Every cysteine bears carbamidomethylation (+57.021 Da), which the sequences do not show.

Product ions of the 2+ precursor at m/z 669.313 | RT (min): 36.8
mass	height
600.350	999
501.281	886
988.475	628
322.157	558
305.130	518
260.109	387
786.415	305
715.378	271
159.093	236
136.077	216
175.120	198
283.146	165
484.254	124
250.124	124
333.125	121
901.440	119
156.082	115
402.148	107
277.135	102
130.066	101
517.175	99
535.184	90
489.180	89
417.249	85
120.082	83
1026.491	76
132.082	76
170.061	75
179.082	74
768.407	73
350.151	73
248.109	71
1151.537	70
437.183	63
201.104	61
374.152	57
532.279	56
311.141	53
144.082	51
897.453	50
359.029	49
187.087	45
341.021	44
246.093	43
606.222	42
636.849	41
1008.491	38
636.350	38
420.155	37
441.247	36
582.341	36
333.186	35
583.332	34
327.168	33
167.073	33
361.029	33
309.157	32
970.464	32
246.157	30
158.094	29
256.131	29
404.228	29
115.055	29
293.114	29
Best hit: WYSDADVPASAR 0.99
PTMs: none; Neutral mass: 1336.611 Da; Order taken from the database: none
Peak assignments:
- 175.120: y1
- 246.157: y2
- 333.186: y3
- 404.228: y4
- 501.281: y5
- 600.350: y6
- 715.378: y7
- 786.415: y8
- 901.440: y9
- 988.475: y10
- 1151.537: y11
- 350.151: b2
- 437.183: b3
- 158.094: y1-NH3
- 484.254: y5-NH3
- 582.341: y6-H2O
- 768.407: y8-H2O
- 970.464: y10-H2O
- 322.157: a2
- 256.131: int. PAS
- 327.168: int. PASA
- 136.077: immonium Y
- 159.093: immonium W

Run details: Species of origin: Homo sapiens. Fragmented using HCD.